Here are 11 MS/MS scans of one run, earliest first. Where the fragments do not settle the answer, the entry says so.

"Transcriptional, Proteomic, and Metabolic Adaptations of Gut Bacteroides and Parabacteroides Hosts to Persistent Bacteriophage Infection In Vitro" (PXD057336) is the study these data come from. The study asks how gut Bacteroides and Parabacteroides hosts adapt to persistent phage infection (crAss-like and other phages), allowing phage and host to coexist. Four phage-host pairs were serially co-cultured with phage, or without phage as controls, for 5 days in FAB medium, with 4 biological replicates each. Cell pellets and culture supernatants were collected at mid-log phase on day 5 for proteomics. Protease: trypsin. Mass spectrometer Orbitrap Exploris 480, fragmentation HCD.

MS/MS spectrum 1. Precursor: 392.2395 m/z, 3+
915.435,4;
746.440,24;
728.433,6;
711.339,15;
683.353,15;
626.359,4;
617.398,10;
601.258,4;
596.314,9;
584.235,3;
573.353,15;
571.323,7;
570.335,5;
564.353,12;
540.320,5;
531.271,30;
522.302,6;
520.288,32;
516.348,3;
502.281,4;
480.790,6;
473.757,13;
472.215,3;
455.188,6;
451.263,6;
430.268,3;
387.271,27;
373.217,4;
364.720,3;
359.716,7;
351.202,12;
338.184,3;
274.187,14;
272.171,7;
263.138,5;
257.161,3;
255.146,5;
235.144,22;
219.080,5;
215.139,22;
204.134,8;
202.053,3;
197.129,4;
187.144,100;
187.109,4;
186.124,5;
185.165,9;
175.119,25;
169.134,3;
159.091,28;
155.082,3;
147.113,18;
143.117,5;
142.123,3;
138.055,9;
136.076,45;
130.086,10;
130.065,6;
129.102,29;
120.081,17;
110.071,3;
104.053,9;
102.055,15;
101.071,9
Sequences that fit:
  TITLETGKLAK - leaning
  TITIETGKLAK - doubtful
Labelled peaks (first sequence):
* 102.055 = Imm-E
* 129.102 = y1-H2O
* 130.086 = y1-NH3
* 147.113 = y1
* 187.144 = a2
* 197.129 = b2-H2O
* 215.139 = b2
* 364.720 = y7-H2O(2+)
* 430.268 = y8(2+)
* 480.790 = y9(2+)
* 516.348 = y5
* 617.398 = y6
* 728.433 = y7-H2O
* 746.440 = y7

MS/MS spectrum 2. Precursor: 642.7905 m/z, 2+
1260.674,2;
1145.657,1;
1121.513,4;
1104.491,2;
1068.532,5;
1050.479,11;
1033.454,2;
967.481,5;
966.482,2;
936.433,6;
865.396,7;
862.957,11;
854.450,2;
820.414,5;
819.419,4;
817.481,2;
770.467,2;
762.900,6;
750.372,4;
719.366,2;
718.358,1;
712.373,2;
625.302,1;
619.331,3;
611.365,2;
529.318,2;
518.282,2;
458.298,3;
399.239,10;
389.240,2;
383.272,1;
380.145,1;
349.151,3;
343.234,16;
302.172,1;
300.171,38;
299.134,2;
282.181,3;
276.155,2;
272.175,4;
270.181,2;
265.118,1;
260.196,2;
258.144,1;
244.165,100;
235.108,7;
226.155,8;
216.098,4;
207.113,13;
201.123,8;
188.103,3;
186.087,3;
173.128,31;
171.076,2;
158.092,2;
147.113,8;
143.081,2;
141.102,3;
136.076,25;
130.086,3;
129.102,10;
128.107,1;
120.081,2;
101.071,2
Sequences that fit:
  YANADMTELEK - confident
Labelled peaks:
* 129.102 = y1-H2O
* 130.086 = y1-NH3
* 136.076 = Imm-Y
* 147.113 = y1
* 207.113 = a2
* 235.108 = b2
* 258.144 = y2-H2O
* 276.155 = y2
* 349.151 = b3
* 389.240 = y3
* 518.282 = y4
* 619.331 = y5
* 750.372 = y6
* 865.396 = y7
* 936.433 = y8
* 1033.454 = y9-NH3
* 1050.479 = y9
* 1104.491 = y10-NH3
* 1121.513 = y10

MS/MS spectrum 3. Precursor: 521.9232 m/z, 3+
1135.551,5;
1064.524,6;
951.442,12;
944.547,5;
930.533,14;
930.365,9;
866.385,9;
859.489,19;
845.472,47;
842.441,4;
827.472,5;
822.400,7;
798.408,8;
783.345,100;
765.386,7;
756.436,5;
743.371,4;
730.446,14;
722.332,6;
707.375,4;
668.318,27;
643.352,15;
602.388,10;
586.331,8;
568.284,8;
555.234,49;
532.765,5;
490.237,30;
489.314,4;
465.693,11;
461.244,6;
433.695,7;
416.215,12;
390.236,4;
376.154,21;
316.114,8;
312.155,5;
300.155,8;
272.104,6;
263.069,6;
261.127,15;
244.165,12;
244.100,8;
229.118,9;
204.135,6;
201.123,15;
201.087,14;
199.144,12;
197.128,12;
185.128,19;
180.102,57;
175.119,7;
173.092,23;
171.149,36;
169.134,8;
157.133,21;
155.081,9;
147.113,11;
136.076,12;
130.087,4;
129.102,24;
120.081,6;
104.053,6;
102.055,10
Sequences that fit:
  AEDIALEDYKPGDK - fairly confident
Labelled peaks:
* 102.055 = Imm-E
* 129.102 = y1-H2O
* 130.087 = y1-NH3
* 136.076 = Imm-Y
* 147.113 = y1
* 173.092 = a2
* 201.087 = b2
* 316.114 = b3
* 416.215 = y4
* 532.765 = y9(2+)
* 568.284 = y10(2+)
* 707.375 = y6
* 822.400 = y7
* 951.442 = y8
* 1064.524 = y9
* 1135.551 = y10
Further peaks fit a co-eluting peptide: LM[Oxidation]DIGC[Carbamidomethyl]YR [z=2] - y1 175.119, b2 261.127, b3 376.154, y4 555.234, y5 668.318, y6 783.345

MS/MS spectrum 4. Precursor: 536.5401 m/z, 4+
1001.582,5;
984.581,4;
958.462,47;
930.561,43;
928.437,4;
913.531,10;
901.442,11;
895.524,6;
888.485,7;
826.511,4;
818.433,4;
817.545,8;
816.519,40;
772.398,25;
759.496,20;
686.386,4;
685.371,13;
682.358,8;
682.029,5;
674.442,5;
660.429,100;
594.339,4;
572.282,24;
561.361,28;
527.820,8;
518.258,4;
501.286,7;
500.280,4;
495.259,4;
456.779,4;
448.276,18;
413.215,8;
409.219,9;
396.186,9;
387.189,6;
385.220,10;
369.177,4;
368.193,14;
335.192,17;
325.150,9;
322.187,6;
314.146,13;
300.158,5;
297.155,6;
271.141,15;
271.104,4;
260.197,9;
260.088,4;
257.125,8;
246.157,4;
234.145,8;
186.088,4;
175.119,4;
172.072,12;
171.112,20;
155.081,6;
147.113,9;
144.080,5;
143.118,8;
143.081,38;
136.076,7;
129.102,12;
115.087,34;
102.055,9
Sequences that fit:
  VADRVANETSVIAEKANDIK - fairly confident
Labelled peaks:
* 102.055 = Imm-E
* 129.102 = y1-H2O
* 143.118 = a2
* 147.113 = y1
* 171.112 = b2
* 260.197 = y2
* 409.219 = y7(2+)
* 501.286 = y9(2+)
* 594.339 = y11(2+)
* 682.029 = y19(3+)
* 682.358 = y19(3+) iso1
* 888.485 = y8
* 1001.582 = y9
Further peaks fit a co-eluting peptide: IGESIYYAR [z=2] - y1 175.119, y2 246.157, b3 300.158, b4 387.189, y4 572.282, y5 685.371, y6 772.398, y7 901.442, y8 958.462

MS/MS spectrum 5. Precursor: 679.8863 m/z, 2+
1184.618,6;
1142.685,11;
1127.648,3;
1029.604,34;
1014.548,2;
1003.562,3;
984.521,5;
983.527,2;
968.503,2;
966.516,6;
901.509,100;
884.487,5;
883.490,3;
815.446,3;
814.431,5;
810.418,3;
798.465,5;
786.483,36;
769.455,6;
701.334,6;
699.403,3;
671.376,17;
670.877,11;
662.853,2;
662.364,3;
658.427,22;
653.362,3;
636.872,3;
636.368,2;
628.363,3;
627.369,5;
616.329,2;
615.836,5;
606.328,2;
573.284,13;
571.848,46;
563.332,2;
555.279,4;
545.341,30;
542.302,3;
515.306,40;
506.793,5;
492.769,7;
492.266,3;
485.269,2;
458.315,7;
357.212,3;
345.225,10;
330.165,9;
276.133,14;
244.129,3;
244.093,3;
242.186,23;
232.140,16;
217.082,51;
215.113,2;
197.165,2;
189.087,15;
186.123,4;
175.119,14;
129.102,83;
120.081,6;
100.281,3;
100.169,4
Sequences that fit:
  SELKDQLSLLGR - confident
Labelled peaks:
* 175.119 = y1
* 189.087 = a2
* 215.113 = y2-NH3
* 217.082 = b2
* 232.140 = y2
* 242.186 = int. LK
* 244.093 = int. DQ
* 244.129 = int. KD
* 330.165 = b3
* 345.225 = y3
* 357.212 = int. LKD
* 485.269 = int. LKDQ
* 506.793 = y9-NH3(2+)
* 515.306 = y9(2+)
* 545.341 = y5
* 555.279 = b5-H2O
* 563.332 = y10-NH3(2+)
* 571.848 = y10(2+)
* 573.284 = b5
* 627.369 = y11-H2O(2+)
* 636.368 = y11(2+)
* 636.872 = y11(2+) iso1
* 658.427 = y6
* 670.877 = parent-H2O(2+)
* 671.376 = parent-NH3(2+)
* 769.455 = y7-NH3
* 786.483 = y7
* 814.431 = b7
* 883.490 = y8-H2O
* 884.487 = y8-NH3
* 901.509 = y8
* 1014.548 = b9
* 1029.604 = y9
* 1142.685 = y10

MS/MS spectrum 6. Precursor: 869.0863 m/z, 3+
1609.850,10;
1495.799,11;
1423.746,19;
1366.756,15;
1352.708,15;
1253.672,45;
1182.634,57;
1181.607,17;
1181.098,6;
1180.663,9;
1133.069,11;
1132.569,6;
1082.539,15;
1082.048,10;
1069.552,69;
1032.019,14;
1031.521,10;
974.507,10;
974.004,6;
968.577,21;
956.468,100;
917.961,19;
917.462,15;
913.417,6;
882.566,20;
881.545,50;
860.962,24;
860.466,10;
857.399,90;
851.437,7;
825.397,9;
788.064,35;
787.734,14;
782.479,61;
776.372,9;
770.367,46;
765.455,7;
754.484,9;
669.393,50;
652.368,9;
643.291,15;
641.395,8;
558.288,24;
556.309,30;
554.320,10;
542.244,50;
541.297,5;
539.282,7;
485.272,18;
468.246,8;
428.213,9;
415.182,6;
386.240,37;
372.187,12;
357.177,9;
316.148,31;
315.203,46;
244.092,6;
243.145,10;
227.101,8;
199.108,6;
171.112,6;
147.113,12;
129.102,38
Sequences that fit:
  EDPTTDIAIVGHTDKVGTYEANMK - fairly confident
Labelled peaks:
* 129.102 = y1-H2O
* 147.113 = y1
* 787.734 = y22(3+)
* 788.064 = y22(3+) iso1
* 825.397 = y15(2+)
* 913.417 = y8
* 917.462 = y17(2+)
* 917.961 = y17(2+) iso1
* 956.468 = b9
* 974.004 = y18(2+)
* 974.507 = y18(2+) iso1
* 1031.521 = y19(2+)
* 1032.019 = y19(2+) iso1
* 1082.048 = y20(2+)
* 1132.569 = y21(2+)
* 1133.069 = y21(2+) iso1
* 1181.098 = y22(2+)
Further peaks fit a co-eluting peptide: KNELALIVSPDGDAPAK [z=2] - b2 243.145, y3 315.203, b3 372.187, y4 386.240, b4 485.272, b5 556.309, y6 558.288, b6 669.393, y8 770.367, b7 782.479, y9 857.399, b8 881.545, b9 968.577, y11 1069.552, b11 1180.663, y12 1182.634, y13 1253.672, b13 1352.708, y14 1366.756, b14 1423.746, y15 1495.799, y16 1609.850

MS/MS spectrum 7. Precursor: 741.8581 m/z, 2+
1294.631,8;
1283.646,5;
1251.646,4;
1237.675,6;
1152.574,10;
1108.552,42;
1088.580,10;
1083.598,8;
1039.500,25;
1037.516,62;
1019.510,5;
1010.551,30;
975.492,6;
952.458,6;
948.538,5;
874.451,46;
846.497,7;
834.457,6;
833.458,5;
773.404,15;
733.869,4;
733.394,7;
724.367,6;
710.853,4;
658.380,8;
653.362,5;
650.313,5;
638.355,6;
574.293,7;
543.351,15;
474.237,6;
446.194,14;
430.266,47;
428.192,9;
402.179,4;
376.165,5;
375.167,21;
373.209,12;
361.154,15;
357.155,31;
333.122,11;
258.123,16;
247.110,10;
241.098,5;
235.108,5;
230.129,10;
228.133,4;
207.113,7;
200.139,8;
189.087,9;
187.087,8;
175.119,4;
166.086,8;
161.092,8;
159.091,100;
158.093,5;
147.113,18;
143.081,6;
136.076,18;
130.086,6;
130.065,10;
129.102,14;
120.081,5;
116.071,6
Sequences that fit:
  STWAYTDDLPSVK - confident
Labelled peaks:
* 129.102 = y1-H2O
* 130.086 = y1-NH3
* 136.076 = Imm-Y
* 147.113 = y1
* 159.091 = Imm-W
* 161.092 = a2
* 189.087 = b2
* 207.113 = int. AY-CO
* 230.129 = int. WA-CO
* 235.108 = int. AY
* 258.123 = int. WA
* 357.155 = b3-H2O
* 375.167 = b3
* 428.192 = b4-H2O
* 430.266 = y4
* 543.351 = y5
* 658.380 = y6
* 773.404 = y7
* 874.451 = y8
* 1019.510 = y9-H2O
* 1037.516 = y9
* 1108.552 = y10
* 1294.631 = y11

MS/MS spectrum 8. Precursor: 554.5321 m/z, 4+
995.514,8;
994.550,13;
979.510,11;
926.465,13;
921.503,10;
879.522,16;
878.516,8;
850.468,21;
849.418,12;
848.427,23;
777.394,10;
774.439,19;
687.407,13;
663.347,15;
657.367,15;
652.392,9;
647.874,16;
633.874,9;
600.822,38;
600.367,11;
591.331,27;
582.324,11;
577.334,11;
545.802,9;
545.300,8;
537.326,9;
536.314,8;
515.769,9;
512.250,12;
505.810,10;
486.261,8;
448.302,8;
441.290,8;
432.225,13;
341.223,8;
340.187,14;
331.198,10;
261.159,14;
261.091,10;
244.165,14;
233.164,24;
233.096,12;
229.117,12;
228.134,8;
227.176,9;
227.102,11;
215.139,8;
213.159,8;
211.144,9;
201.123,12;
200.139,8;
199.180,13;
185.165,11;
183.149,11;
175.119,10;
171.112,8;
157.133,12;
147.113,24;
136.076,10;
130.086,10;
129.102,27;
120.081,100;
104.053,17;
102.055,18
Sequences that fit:
  IGFNPDEEIGLGAHKFDVEK - fairly confident
Labelled peaks:
* 102.055 = Imm-E
* 120.081 = Imm-F
* 129.102 = y1-H2O
* 130.086 = y1-NH3
* 147.113 = y1
* 171.112 = b2
* 228.134 = int. GLG
* 432.225 = b4
* 512.250 = b5-NH3
* 515.769 = y9(2+)
* 600.822 = y11(2+)
* 657.367 = y12(2+)
* 777.394 = y14-H2O(2+)

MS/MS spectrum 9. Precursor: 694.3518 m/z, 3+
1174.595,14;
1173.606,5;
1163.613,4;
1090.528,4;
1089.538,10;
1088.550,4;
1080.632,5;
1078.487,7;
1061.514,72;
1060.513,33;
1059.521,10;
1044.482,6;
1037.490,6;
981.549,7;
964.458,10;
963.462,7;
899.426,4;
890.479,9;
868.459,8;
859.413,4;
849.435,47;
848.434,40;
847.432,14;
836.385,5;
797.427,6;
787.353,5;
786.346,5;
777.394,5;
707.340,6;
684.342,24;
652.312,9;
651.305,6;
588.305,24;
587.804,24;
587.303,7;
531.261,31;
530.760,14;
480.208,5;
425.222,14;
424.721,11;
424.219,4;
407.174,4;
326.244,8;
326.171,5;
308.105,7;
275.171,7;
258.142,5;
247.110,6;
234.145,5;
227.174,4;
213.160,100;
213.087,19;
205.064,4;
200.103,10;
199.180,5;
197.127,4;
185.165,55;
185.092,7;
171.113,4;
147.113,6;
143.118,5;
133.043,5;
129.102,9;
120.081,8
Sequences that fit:
  FLKEVC[Carbamidomethyl]LLNQENIMDSK - fairly confident
Labelled peaks:
* 120.081 = Imm-F
* 129.102 = y1-H2O
* 133.043 = Imm-C(cam)
* 147.113 = y1
* 234.145 = y2
* 480.208 = y4
* 707.340 = y6
* 777.394 = b6
* 836.385 = y7
* 890.479 = b7
* 964.458 = y8
* 1078.487 = y9

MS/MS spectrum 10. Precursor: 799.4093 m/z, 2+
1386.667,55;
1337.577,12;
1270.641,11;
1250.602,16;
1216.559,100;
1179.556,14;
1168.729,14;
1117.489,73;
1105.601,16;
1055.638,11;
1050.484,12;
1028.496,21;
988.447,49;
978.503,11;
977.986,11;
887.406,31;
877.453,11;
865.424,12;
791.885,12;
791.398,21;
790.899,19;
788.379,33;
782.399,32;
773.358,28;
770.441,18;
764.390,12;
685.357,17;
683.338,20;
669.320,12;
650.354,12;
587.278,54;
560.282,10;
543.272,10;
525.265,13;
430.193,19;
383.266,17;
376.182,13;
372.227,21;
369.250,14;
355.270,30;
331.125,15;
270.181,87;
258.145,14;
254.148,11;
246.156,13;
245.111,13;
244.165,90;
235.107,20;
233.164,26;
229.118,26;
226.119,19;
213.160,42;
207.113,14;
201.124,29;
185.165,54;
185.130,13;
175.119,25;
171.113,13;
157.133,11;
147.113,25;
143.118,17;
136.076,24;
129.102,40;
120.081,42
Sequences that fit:
  DIVNKYFAELEEK - fairly confident
Labelled peaks:
* 120.081 = Imm-F
* 129.102 = y1-H2O
* 136.076 = Imm-Y
* 147.113 = y1
* 201.124 = a2
* 229.118 = b2
* 258.145 = y2-H2O
* 685.357 = y11(2+)
* 790.899 = parent-NH3(2+)
* 791.398 = parent-NH3(2+) iso1
* 865.424 = y7
* 1028.496 = y8
* 1270.641 = y10

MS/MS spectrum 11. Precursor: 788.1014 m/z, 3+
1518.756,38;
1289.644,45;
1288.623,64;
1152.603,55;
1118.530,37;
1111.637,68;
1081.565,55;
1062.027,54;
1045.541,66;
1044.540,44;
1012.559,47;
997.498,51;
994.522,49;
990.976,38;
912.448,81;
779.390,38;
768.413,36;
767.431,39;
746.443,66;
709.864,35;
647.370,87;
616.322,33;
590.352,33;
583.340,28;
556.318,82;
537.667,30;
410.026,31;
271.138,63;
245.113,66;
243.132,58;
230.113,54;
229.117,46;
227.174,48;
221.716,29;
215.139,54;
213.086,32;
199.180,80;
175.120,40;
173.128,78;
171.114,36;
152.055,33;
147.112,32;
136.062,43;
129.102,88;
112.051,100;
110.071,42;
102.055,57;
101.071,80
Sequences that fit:
  LLSAEKLQEVVASTM[Oxidation]VGGATLTK - fairly confident
Labelled peaks:
* 101.071 = Imm-Q
* 102.055 = Imm-E
* 129.102 = y1-H2O
* 147.112 = y1
* 199.180 = a2
* 227.174 = b2
* 230.113 = int. GAT
* 556.318 = b10(2+)
* 590.352 = y6
* 647.370 = y7
* 746.443 = y8
* 994.522 = y10
* 1012.559 = b9
* 1081.565 = y11
* 1111.637 = b10
* 1152.603 = y12